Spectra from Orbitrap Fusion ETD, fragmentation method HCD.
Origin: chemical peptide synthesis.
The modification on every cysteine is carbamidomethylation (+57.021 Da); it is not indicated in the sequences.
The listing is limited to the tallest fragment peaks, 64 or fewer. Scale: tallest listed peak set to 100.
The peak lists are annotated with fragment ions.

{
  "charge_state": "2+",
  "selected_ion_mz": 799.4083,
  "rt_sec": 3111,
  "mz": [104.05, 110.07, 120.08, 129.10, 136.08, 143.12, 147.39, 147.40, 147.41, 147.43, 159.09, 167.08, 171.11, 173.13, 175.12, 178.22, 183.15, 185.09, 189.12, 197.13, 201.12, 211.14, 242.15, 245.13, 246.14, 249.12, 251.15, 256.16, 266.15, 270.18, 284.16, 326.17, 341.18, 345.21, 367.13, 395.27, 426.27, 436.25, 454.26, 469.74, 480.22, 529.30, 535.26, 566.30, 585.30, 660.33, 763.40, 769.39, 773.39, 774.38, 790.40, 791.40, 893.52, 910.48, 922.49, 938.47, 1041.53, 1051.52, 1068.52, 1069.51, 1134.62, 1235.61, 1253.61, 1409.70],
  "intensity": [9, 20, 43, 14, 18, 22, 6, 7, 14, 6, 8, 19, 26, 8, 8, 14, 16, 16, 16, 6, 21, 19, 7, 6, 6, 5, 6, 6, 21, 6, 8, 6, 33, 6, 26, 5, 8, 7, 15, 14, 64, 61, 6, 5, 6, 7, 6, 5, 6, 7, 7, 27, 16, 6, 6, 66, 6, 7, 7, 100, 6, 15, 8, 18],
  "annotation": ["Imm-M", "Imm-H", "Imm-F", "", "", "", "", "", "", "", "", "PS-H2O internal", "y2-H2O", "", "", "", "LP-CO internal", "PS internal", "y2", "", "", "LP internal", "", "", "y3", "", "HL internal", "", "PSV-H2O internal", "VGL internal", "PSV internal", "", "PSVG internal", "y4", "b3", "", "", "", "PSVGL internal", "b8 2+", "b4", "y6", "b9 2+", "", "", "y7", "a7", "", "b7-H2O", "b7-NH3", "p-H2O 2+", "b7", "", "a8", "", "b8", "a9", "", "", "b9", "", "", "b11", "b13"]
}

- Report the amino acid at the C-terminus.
  G, glycine.

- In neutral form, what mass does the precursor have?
  Taking the proton mass 1.00728 off the m/z and then multiplying by 2 gives 1596.802 Da.

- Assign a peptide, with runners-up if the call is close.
  NDHLPTIFMPSVGLG - 0.99

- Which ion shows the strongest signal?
  The ion at m/z 1069.51 is b9, corresponding to the first 9 residues (NDHLPTIFM), charge 1+.